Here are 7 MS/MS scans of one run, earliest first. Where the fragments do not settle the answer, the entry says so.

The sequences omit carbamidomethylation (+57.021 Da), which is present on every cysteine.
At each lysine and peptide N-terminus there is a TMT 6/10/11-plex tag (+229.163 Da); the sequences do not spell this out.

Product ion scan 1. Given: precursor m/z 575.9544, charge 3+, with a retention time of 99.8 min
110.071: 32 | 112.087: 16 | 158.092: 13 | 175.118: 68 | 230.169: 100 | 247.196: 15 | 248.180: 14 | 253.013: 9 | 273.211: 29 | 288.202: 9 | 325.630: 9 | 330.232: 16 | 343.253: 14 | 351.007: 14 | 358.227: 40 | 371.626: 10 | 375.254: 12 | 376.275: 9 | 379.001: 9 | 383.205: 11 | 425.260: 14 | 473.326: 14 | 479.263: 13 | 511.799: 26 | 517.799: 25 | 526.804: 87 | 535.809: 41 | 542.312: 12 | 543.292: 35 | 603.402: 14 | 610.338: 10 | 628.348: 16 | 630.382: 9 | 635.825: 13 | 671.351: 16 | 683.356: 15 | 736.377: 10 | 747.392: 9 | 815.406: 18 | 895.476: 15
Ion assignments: 175.118: y1, 358.227: b2, 542.312: b4, 671.351: b5, 815.406: b7, 158.092: y1-NH3, 479.263: y9-H3PO4 2+, 635.825: y12-H3PO4 2+, 330.232: a2, 543.292: precursor-H3PO4 3+, 112.087: Imm-R-NH3, 230.169: cleaved tag
Rank 1: GAPSESGLS(+79.97)VRSNR
Confidence: 50%
Not ruled out: GAPSESGLSVRS(+79.97)NR, 35%
The fragments leave the site open.
Protein: SAM domain-containing protein (CHLRE_01g004550v5, A0A2K3E531)

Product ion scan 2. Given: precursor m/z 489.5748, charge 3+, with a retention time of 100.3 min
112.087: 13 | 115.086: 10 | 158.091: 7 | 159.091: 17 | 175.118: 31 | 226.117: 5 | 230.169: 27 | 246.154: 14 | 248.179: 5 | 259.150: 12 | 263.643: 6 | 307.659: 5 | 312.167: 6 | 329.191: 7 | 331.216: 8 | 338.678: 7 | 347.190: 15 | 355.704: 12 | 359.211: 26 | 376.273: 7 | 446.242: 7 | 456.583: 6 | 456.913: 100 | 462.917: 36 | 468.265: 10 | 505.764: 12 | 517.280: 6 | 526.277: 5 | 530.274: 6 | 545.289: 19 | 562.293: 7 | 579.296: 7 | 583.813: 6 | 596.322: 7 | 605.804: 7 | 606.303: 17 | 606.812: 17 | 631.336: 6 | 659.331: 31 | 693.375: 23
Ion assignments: 175.118: y1, 246.154: y2, 359.211: b1, 545.289: b2, 659.331: b3, 158.091: y1-NH3, 329.191: y3-H3PO4, 355.704: y6-H3PO4 2+, 505.764: y8-H3PO4 2+, 562.293: b7-H3PO4 2+, 331.216: a1, 631.336: a3, 456.913: precursor-H3PO4 3+, 226.117: PQ internal, 112.087: Imm-R-NH3, 159.091: Imm-W, 230.169: cleaved tag
Rank 1: EWNPQRT(+79.97)AR
Confidence: 99%
Share of listed intensity explained: 59%
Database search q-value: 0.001
Protein: Uncharacterized protein (CHLRE_13g562250v5, A0A2K3CZ11)

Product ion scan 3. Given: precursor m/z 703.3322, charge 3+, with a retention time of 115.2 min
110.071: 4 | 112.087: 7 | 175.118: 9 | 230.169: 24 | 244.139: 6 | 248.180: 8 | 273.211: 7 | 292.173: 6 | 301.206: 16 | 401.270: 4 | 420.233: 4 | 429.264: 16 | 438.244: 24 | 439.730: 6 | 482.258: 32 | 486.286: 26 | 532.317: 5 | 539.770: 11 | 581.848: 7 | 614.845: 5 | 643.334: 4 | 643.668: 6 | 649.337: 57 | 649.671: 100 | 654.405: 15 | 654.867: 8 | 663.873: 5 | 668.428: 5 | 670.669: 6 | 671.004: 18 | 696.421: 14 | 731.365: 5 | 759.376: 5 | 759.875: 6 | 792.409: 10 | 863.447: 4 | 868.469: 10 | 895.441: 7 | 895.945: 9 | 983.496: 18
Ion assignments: 175.118: y1, 301.206: b1, 429.264: b2, 486.286: b3, 696.421: b5, 868.469: b7, 983.496: b8, 244.139: y2-H3PO4, 438.244: y4-H3PO4, 273.211: a1, 401.270: a2, 668.428: a5, 670.669: precursor-H3PO4 3+, 112.087: Imm-R-NH3, 230.169: cleaved tag
Rank 1: AQGPLGDDM(+15.99)AGSARPPS(+79.97)R
Confidence: 98%
Share of listed intensity explained: 36%
Protein: Uncharacterized protein (CHLRE_01g020650v5, A0A2K3E639)

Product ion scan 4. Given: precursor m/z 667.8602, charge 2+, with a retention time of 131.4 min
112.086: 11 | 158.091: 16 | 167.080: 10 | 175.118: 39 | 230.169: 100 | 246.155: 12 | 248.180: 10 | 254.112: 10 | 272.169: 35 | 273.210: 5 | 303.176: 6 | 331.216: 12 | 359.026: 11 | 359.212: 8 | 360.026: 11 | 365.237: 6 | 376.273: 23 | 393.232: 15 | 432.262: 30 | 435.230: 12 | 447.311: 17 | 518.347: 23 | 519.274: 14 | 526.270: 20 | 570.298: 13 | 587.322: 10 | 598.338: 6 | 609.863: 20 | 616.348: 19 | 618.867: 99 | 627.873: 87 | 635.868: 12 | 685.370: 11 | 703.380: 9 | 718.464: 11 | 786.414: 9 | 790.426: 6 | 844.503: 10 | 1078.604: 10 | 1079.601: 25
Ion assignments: 376.273: y1, 447.311: y2, 518.347: y3, 718.464: y5, 393.232: b1, 844.503: y7-H3PO4, 519.274: b3-H3PO4, 790.426: b6-H3PO4, 365.237: a1, 618.867: precursor-H3PO4 2+, 230.169: cleaved tag
Rank 1: YGS(+79.97)TVAAK
Confidence: 99%
Share of listed intensity explained: 40%
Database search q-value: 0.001
Protein: Flagellar associated protein (CHLRE_09g387689v5, A0A2K3DDV4)

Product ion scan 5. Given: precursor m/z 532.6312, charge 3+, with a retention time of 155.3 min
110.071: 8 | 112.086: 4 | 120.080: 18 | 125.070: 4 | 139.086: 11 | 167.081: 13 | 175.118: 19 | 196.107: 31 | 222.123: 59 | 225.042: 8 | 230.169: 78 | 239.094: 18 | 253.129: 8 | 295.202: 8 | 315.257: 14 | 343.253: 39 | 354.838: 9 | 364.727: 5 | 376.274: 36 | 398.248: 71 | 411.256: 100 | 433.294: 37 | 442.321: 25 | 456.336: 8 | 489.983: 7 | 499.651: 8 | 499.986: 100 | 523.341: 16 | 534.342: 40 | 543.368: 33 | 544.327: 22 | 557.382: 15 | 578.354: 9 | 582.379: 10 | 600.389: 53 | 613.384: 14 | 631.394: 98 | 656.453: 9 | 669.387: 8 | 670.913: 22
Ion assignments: 376.274: y1, 433.294: y2, 534.342: y3, 631.394: y4, 364.727: y5 2+, 343.253: b1, 442.321: b2, 543.368: b3, 600.389: b4, 613.384: y4-H2O, 582.379: b4-H2O, 315.257: a1, 230.169: cleaved tag
Rank 1: IVTGTS(+79.97)PPTGK
Confidence: 95%
Share of listed intensity explained: 44%
Protein: F-box domain-containing protein (CHLRE_10g452150v5, A0A2K3DB92)

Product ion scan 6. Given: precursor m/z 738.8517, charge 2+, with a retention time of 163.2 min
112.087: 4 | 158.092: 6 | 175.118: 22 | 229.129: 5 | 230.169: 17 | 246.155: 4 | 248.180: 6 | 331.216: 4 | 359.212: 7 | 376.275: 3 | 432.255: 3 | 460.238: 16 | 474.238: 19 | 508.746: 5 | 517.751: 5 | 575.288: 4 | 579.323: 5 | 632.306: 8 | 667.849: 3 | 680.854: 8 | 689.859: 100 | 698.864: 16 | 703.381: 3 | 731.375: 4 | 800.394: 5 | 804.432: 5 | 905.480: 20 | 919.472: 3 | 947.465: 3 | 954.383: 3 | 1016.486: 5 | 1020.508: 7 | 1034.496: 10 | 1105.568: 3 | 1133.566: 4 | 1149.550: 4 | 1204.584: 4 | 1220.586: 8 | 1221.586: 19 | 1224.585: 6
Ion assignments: 175.118: y1, 246.155: y2, 432.255: y4, 579.323: y5, 359.212: b1, 474.238: b2, 575.288: b3, 632.306: b4, 731.375: b5, 158.092: y1-NH3, 229.129: y2-NH3, 804.432: y8-H3PO4, 905.480: y9-H3PO4, 1020.508: y10-H3PO4, 800.394: b6-H3PO4, 947.465: b7-H3PO4, 1034.496: b8-H3PO4, 1133.566: b9-H3PO4, 331.216: a1, 703.381: a5, 689.859: precursor-H3PO4 2+, 112.087: Imm-R-NH3, 230.169: cleaved tag
Rank 1: EDTGVS(+79.97)FSVAR
Confidence: 99%
Share of listed intensity explained: 70%
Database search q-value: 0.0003
Protein: PAS domain-containing protein (CHLRE_10g429750v5, A0A2K3D9S2)

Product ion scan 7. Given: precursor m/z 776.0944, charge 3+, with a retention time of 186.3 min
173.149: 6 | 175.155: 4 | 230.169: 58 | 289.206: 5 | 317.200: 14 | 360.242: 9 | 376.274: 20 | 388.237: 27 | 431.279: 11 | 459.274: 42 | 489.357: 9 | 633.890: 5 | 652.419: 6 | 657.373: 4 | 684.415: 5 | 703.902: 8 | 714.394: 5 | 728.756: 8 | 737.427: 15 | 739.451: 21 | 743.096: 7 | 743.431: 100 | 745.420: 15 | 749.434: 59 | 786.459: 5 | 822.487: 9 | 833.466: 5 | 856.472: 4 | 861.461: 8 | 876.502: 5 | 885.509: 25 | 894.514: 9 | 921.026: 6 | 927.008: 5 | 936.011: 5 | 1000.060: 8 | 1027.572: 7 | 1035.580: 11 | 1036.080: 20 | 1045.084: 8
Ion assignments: 376.274: y1, 489.357: y2, 652.419: y3, 739.451: y4, 317.200: b1, 388.237: b2, 459.274: b3, 657.373: b5, 714.394: b6, 861.461: b7, 703.902: b10 2+, 822.487: y5-H3PO4, 633.890: y7-H3PO4 2+, 684.415: y8-H3PO4 2+, 786.459: y10-H3PO4 2+, 885.509: y12-H3PO4 2+, 921.026: y13-H3PO4 2+, 745.420: b11-H3PO4 2+, 927.008: b14-H3PO4 2+, 289.206: a1, 360.242: a2, 431.279: a3, 833.466: a7, 743.431: precursor-H3PO4 3+, 230.169: cleaved tag
Rank 1: SAAPTGFTSKT(+79.97)SYLK
Confidence: 90%
Not ruled out: SAAPTGFTS(+79.97)KTSYLK, 5%
The fragments leave the site open.
Share of listed intensity explained: 71%
Protein: Uncharacterized protein (CHLRE_15g637050v5, A8JEB9)

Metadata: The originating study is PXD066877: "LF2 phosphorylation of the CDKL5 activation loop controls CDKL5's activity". The analysed material came from Chlamydomonas reinhardtii. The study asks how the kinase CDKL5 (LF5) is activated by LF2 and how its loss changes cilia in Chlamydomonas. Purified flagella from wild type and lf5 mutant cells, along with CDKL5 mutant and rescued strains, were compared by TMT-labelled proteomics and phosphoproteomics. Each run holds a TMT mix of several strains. The sample: method: TMT 6-plex, Q Exactive Plus. Proteolytic enzyme: trypsin. Fragmentation mode: HCD.